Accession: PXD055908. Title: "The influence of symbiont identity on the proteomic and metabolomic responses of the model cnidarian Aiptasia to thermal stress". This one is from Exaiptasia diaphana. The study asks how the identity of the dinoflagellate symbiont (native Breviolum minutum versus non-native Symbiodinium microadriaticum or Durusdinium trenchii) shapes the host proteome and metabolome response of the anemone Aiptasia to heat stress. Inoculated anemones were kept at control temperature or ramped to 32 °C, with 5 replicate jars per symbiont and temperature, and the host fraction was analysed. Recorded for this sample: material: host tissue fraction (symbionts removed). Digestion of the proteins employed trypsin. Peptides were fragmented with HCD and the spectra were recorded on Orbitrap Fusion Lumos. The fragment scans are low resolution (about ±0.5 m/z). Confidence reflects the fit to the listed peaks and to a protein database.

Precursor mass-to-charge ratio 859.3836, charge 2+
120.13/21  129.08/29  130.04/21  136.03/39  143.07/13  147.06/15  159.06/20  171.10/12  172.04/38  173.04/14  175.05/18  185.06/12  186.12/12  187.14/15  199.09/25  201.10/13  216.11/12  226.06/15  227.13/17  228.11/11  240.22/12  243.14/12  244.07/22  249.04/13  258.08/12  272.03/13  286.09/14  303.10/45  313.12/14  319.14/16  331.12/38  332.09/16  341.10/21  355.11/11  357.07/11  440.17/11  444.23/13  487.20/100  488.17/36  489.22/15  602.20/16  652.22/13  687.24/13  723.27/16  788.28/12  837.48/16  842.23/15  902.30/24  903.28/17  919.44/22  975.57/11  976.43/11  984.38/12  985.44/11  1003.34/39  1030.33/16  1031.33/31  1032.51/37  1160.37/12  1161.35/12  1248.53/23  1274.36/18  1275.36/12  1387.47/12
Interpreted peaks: [(159.06, "immonium W"), (175.05, "y1"), (303.10, "a2"), (313.12, "b2-H2O"), (319.14, "y3"), (331.12, "b2"), (444.23, "b3"), (487.20, "y5"), (488.17, "y5+i"), (602.20, "y6"), (687.24, "b5"), (788.28, "y7 or a6"), (902.30, "y8"), (903.28, "y8+i"), (1031.33, "y9"), (1160.37, "y10"), (1274.36, "y11"), (1275.36, "y11+i"), (1387.47, "y12")]
Candidates:
  (cam)-SWLNEENWDPASGR: 0.70
  none of these: 0.30